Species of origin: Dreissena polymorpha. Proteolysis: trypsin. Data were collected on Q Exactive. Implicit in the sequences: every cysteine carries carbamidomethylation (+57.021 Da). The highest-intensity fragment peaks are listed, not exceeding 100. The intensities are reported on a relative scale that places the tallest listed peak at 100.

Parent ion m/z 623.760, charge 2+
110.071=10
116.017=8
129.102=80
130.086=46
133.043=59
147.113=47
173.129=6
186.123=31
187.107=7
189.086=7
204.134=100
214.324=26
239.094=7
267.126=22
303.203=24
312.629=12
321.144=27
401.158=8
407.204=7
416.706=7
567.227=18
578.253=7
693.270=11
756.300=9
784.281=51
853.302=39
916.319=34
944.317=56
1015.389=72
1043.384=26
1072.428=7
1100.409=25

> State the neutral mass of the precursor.
It is 1245.505 Da, since (m/z − 1.00728) × 2 gives that value.

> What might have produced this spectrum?
RYSCGCCVGK
Estimated probability: 0.99
Other contenders: none in contention

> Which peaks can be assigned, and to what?
129.102 (y1-H2O) | 130.086 (y1-NH3) | 133.043 (C(cam) immonium) | 147.113 (y1) | 186.123 (y2-H2O) | 187.107 (y2-NH3) | 204.134 (y2) | 303.203 (y3) | 312.629 (b5++) | 407.204 (b3) | 567.227 (b4) | 784.281 (b6) | 916.319 (a7) | 944.317 (b7) | 1015.389 (a8) | 1043.384 (b8) | 1100.409 (b9)